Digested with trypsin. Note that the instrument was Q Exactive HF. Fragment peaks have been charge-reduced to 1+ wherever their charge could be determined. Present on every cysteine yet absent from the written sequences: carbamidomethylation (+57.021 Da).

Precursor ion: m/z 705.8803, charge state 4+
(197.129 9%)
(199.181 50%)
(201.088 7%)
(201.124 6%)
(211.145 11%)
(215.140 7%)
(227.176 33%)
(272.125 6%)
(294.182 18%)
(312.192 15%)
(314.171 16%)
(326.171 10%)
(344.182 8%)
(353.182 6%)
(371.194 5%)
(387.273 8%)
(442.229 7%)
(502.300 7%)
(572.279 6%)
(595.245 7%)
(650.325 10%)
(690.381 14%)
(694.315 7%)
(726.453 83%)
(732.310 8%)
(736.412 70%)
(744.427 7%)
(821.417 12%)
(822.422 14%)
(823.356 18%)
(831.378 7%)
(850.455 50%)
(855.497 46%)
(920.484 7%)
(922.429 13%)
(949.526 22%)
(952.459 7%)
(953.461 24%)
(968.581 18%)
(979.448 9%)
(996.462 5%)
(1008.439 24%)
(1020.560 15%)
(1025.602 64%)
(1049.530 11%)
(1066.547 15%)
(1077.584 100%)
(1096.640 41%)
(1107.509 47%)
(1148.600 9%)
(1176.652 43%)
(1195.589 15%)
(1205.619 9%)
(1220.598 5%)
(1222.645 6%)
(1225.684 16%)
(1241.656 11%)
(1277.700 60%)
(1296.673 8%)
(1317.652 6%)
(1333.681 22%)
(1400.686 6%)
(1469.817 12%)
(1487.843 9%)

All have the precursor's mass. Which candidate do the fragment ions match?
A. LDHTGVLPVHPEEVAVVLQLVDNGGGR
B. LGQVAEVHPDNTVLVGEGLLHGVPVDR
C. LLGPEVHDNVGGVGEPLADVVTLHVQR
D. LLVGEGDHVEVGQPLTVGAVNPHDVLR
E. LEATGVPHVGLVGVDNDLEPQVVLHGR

The answer is D. b and y ions with a match: 2 for A, 0 for B, 1 for C, 18 for D and 1 for E.

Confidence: secure
Explained peaks: LT-H2O internal at 197.129, a2 at 199.181, TV internal at 201.124, PL internal at 211.145, LT internal at 215.140, b2 at 227.176, PLT-H2O internal at 294.182, PLT internal at 312.192, y3 at 387.273, y4 at 502.300, y6 at 736.412, y14 2+ at 744.427, b8 at 821.417, y7 at 850.455, b9 at 920.484, y8 at 949.526, y9 at 1020.560, b10 at 1049.530, y10 at 1077.584, b11 at 1148.600, y11 at 1176.652, b12 at 1205.619, y12 at 1277.700, b13 at 1333.681, y14-H2O at 1469.817, y14 at 1487.843